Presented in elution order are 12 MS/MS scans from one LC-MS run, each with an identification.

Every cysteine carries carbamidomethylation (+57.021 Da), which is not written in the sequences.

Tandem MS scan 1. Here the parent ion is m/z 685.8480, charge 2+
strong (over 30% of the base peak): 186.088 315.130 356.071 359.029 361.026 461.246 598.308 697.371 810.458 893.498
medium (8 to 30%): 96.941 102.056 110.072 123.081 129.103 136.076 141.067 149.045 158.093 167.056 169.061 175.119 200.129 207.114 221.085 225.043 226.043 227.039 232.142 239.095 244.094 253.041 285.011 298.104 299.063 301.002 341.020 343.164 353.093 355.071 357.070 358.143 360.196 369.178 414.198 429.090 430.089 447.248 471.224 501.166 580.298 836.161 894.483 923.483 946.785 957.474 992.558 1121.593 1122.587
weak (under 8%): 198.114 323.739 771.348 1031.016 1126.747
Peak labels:
mz,ion
598.308,y5
315.130,b3
186.088,b2
893.498,y8-CH4SO
697.371,y6
810.458,y7
461.246,y4
360.196,y3
169.061,b2-NH3
298.104,b3-NH3
992.558,y9-CH4SO
175.119,y1
110.072,H immonium
232.142,y2
414.198,b4
158.093,a2
102.056,E immonium
343.164,int(NEV)
580.298,y5-H2O
ID: ANEVM(+15.99)LVHTQGR 99%
Mass error: +3.1 ppm; Precursor neutral mass: 1369.681 Da; Order not shown by the fragments: A1-N2

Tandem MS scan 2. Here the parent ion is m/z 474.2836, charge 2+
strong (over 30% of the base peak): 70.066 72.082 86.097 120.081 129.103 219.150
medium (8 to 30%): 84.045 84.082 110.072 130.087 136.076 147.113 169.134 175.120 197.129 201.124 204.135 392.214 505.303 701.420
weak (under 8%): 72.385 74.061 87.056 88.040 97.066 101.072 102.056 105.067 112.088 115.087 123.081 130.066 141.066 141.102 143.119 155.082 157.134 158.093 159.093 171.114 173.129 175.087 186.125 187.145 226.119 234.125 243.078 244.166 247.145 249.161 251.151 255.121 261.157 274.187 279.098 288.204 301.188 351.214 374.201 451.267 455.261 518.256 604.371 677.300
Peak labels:
mz,ion
86.097,L/I immonium
70.066,P immonium
120.081,F immonium
72.082,V immonium
219.150,a2
129.103,y1-H2O
84.082,K-NH3 immonium
169.134,int(VP-CO)
505.303,y5
197.129,int(VP)
701.420,y7
147.113,y1
392.214,y4
201.124,int(IS)
130.087,y1-NH3
604.371,y6
74.061,T immonium
351.214,y7(2+)
173.129,int(IS-CO)
247.145,b2
374.201,y4-H2O
ID: FVPVISGTK 98%
Mass error: +4.1 ppm; Precursor neutral mass: 946.553 Da; Order not shown by the fragments: F1-V2, S6-T8

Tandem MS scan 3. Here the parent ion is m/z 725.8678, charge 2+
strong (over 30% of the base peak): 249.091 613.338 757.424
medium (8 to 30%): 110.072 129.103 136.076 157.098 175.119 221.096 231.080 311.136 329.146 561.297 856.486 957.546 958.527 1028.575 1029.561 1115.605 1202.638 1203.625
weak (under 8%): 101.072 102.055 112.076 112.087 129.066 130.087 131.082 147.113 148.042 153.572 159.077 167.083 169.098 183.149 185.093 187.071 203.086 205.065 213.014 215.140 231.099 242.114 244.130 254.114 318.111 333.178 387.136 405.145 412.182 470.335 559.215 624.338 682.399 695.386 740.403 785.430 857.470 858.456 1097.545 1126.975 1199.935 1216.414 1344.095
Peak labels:
mz,ion
757.424,y7
249.091,b2
957.546,y9
175.119,y1
1202.638,y12
1115.605,y11
221.096,a2
856.486,y8
1028.575,y10
231.080,b2-H2O
561.297,y5
740.403,y7-NH3
159.077,int(SA)
112.087,R-NH3 immonium
318.111,b3-H2O
405.145,b4-H2O
102.055,E immonium
131.082,int(SA-CO)
185.093,b2-CH4SO
187.071,int(GE)
ID: M(+15.99)TSSATVPVSLGER 99%
Mass error: +5.3 ppm; Precursor neutral mass: 1449.721 Da; Order not shown by the fragments: M1-T2, P8-V9, S10-E13

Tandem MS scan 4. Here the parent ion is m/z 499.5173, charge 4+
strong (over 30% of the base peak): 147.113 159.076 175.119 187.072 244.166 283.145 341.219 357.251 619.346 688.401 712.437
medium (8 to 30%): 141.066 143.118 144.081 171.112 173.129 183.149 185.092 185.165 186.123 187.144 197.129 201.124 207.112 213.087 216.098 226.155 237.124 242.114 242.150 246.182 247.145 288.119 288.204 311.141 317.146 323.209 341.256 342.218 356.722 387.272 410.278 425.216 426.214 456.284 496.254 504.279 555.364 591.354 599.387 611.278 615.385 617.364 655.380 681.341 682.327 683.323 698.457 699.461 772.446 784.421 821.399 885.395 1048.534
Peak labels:
mz,ion
341.219,y3
619.346,b5
244.166,y2
147.113,y1
456.284,b4
784.421,y7
226.155,y2-H2O
655.380,y6
171.112,y3(2+)
591.354,a5
317.146,int(SQT)
323.209,y3-H2O
341.256,b3
1048.534,y9
ID: KIVDYLSQTYEGKEPPK 99%
Mass error: +2.0 ppm; Precursor neutral mass: 1994.040 Da; Order not shown by the fragments: K1-V3, L6-Q8, T9-Y10, G12-E14

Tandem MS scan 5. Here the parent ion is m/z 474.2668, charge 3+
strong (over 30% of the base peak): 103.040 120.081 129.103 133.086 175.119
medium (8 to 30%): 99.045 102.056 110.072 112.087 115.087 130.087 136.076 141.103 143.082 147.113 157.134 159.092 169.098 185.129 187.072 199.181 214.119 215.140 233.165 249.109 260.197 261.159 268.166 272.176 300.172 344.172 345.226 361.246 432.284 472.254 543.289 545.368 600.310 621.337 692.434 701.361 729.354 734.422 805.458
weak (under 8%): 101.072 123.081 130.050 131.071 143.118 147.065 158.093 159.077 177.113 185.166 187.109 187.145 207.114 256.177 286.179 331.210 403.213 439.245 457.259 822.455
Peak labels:
mz,ion
120.081,F immonium
129.103,y1-H2O
472.254,b4
102.056,E immonium
147.113,y1
600.310,b6
729.354,b7
432.284,y4
260.197,y2
130.087,y1-NH3
545.368,y5
543.289,b5
692.434,y6
361.246,y3
701.361,a7
268.166,int(LAT-H2O)
112.087,R-NH3 immonium
256.177,b2
286.179,int(LAT)
ID: RVSEAGEFLATIK 99%
Mass error: +4.5 ppm; Precursor neutral mass: 1419.779 Da; Order not shown by the fragments: R1-V2, S3-E4

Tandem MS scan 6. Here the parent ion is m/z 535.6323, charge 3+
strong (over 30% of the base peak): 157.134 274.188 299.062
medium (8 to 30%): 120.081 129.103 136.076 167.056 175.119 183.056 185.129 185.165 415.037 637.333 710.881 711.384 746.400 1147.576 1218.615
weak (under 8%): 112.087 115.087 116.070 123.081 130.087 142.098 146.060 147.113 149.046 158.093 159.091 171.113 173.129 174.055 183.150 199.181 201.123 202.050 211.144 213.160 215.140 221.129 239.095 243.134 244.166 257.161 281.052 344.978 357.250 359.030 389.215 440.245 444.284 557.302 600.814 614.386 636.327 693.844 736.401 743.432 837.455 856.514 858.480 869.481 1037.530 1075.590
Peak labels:
mz,ion
274.188,y2
157.134,a2
175.119,y1
120.081,F immonium
185.129,b2
711.384,y13(2+) iso1
710.881,y13(2+)
746.400,y14(2+)
637.333,y5
257.161,y2-NH3
158.093,y1-NH3
869.481,b9
173.129,int(TV-CO)
1037.530,y9
201.123,int(TV)
389.215,y3
837.455,y7
112.087,R-NH3 immonium
736.401,y6
171.113,int(GL)
ID: LAGGLRAETVTFDVR 99%
Mass error: +4.3 ppm; Precursor neutral mass: 1603.875 Da; Order not shown by the fragments: G3-R6, A7-E8, T11-F12

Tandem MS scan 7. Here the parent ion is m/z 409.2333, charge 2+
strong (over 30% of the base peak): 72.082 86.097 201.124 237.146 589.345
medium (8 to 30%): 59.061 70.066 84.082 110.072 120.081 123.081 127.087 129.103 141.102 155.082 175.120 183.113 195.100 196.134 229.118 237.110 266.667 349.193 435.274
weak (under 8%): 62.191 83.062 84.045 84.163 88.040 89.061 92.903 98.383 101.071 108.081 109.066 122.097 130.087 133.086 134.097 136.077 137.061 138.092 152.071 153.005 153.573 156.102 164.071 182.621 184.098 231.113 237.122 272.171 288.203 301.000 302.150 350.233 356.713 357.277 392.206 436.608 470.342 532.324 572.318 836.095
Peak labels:
mz,ion
201.124,a2
86.097,L/I immonium
589.345,y5
120.081,F immonium
70.066,P immonium
175.120,y1
435.274,y3
229.118,b2
155.082,int(GP)
266.667,y4(2+)
127.087,int(GP-CO)
532.324,y4
88.040,a1
572.318,y5-NH3
288.203,y2
302.150,int(GPF)
ID: DLGPFLR 98%
Mass error: +3.2 ppm; Precursor neutral mass: 816.452 Da; Order not shown by the fragments: D1-L2

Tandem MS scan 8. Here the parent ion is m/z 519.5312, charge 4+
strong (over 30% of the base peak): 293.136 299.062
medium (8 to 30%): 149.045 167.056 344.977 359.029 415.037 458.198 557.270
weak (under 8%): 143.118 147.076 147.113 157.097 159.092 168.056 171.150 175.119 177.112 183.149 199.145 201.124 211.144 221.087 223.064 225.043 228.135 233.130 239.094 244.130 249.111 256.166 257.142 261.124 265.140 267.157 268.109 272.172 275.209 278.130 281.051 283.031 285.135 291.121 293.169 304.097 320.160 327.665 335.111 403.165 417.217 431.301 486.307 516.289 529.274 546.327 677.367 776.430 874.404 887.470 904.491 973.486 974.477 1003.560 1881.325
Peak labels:
mz,ion
557.270,b5
458.198,b4
256.166,int(GVV)
677.367,y6
776.430,y7
529.274,a5
874.404,b8
431.301,y4
904.491,y8
1003.560,y9
887.470,y8-NH3
275.209,y2
327.665,b6(2+)
147.113,y1
546.327,y5
221.087,b4-NH3(2+)
417.217,int(VPYG)
973.486,b9
304.097,int(MDG)
403.165,int(VMDG)
320.160,int(YGV)
ID: ADRDVPYGVVVQVMDGVKK 99%
Mass error: +3.6 ppm; Precursor neutral mass: 2074.096 Da; Order not shown by the fragments: A1-D4, Y7-G8, G16-V17

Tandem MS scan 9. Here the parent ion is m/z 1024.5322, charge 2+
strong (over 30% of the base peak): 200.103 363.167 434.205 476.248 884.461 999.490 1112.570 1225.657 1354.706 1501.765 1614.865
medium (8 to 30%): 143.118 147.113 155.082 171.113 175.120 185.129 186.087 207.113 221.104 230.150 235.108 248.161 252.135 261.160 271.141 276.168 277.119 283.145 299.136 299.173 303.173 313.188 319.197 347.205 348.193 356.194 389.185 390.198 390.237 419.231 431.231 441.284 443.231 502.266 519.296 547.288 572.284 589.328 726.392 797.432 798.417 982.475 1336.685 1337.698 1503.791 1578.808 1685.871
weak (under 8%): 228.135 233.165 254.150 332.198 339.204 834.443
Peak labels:
mz,ion
1501.765,y13
884.461,y8
999.490,y9
363.167,b3
1112.570,y10
1354.706,y12
434.205,b4
1225.657,y11
200.103,int(AQ)
1614.865,y14
476.248,y4
271.141,int(AQA)
235.108,b2
347.205,y3
175.120,y1
726.392,y6
797.432,y7
207.113,a2
313.188,int(QAL)
185.129,int(AL)
519.296,a5
589.328,y5
277.119,int(FE)
547.288,b5
1337.698,y12-H2O iso1
1336.685,y12-H2O
276.168,y2
261.160,int(LF)
233.165,int(LF-CO)
834.443,y15-H2O(2+)
332.198,int(ALF)
ID: YAQALFELLDSAHIEATR 99%
Mass error: +6.0 ppm; Precursor neutral mass: 2047.050 Da; Order not shown by the fragments: Y1-A2

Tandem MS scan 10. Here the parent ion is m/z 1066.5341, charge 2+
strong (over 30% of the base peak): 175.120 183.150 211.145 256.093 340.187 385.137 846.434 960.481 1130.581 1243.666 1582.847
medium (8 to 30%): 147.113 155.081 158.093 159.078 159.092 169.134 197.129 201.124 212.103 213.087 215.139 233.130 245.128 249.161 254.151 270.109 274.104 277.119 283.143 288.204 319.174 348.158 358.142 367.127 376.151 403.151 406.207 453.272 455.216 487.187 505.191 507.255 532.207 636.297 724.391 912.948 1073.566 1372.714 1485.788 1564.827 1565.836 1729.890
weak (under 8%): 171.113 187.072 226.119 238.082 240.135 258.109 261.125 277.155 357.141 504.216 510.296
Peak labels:
mz,ion
1582.847,y15
1130.581,y11
846.434,y8
340.187,int(PLE)
1243.666,y12
256.093,b3-H2O
175.120,y1
385.137,b4-H2O
960.481,y9
211.145,int(PL)
183.150,int(PL-CO)
507.255,y5
1372.714,y13
212.103,int(NP)
406.207,y4
403.151,b4
532.207,b5-H2O
274.104,b3
453.272,int(PLEI)
1073.566,y10
1485.788,y14
245.128,int(FP)
158.093,y1-NH3
1565.836,y15-NH3
636.297,y6
277.119,int(EF)
159.078,int(GT)
1564.827,y15-H2O
319.174,y3
171.113,int(IG)
510.296,int(PLEIG)
ID: DGTEFPLEIGLNPLETSSGR 99%
Mass error: +4.8 ppm; Precursor neutral mass: 2131.054 Da; Order not shown by the fragments: D1-T3, P13-L14, S18-G19

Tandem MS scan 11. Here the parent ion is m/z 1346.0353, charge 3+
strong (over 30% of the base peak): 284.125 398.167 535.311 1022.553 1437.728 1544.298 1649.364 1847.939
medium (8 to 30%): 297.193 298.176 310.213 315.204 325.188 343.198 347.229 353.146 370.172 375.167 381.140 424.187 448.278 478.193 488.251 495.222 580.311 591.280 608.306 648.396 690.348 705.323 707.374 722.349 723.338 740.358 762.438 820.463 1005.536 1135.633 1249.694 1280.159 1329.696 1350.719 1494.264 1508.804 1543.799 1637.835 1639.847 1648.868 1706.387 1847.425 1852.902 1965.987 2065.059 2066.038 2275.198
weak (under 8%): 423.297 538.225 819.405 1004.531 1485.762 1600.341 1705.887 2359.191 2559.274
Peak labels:
mz,ion
1022.553,y9
1649.364,y30(2+) iso1
398.167,int(PADN)
284.125,int(PAD)
535.311,y5
1437.728,y26(2+)
1847.939,y34(2+) iso1
1544.298,y28(2+) iso1
1648.868,y30(2+)
325.188,b4-H2O
608.306,b7-H2O
1494.264,y27(2+)
343.198,b4
375.167,int(PYN)
448.278,y4
495.222,int(PADNP)
762.438,y7
1706.387,y31(2+) iso1
488.251,int(NLPY)
722.349,b8-H2O
648.396,y6
723.338,b8-NH3
310.213,int(PIV)
1135.633,y10
1543.799,y28(2+)
347.229,y3
315.204,a4
1847.425,y34(2+)
1280.159,y23(2+)
740.358,b8
1637.835,y15
1005.536,y9-NH3
1350.719,y12
1508.804,y14
1249.694,b13
1639.847,y30-H2O(2+)
1329.696,y24(2+)
1004.531,y9-H2O
2359.191,y21
1705.887,y31(2+)
1600.341,y29(2+)
1485.762,y27-NH3(2+)
423.297,int(PIVL)
2559.274,y23
819.405,b9-H2O
ID: IAGTPADNPIVLSEVTVTATRYEEASTNLPYNLSTLSK 99%
Mass error: +3.8 ppm; Precursor neutral mass: 4035.084 Da; Order not shown by the fragments: I1-T4, P5-D7, T16-V17, T18-E23, A25-S26, T27-N28, P30-Y31, L36-K38

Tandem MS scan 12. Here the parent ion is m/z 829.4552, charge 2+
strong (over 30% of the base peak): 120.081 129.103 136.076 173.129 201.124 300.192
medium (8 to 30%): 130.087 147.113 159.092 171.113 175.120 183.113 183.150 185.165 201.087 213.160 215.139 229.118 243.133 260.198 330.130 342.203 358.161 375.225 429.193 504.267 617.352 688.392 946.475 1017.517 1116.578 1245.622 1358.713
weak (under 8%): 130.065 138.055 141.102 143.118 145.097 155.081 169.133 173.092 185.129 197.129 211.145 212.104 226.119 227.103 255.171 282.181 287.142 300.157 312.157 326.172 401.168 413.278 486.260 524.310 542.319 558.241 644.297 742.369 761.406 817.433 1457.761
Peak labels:
mz,ion
201.124,b2
173.129,a2
300.192,b3
129.103,y1-H2O
185.165,int(VL-CO)
1017.517,y9
147.113,y1
213.160,int(VL)
243.133,int(LE)
260.198,y2
342.203,int(VLE)
1116.578,y10
130.087,y1-NH3
1245.622,y11
504.267,y4
201.087,int(AE)
688.392,y6
215.139,int(LE-CO)
375.225,y3
946.475,y8
330.130,int(AEE)
617.352,y5
358.161,int(LED)
183.113,b2-H2O
1358.713,y12
171.113,int(VA)
229.118,int(EV)
817.433,y7
300.157,int(EVA)
173.092,int(AE-CO)
401.168,int(AEEA)
282.181,b3-H2O
524.310,b5-H2O
143.118,int(VA-CO)
486.260,y4-H2O
542.319,b5
413.278,b4
1457.761,y13
185.129,int(AL)
ID: TVVLEVAEEALEDLK 99%
Mass error: +8.2 ppm; Precursor neutral mass: 1656.896 Da; Order not shown by the fragments: T1-V2

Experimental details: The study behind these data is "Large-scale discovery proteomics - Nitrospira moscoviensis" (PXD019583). Sample source (organism): Nitrospira moscoviensis. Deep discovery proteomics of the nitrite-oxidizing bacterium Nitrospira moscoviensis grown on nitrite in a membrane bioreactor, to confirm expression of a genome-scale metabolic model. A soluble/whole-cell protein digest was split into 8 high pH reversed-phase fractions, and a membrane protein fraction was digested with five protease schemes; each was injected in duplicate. Sample details: strain: M-1; genome: NZ_CP011801.1; material: cells; medium: NOB mineral salts medium with nitrite; setting: membrane bioreactor, steady state; extract: membrane protein fraction (DDM solubilised). For digestion, trypsin was used. For these measurements the instrument was Q Exactive.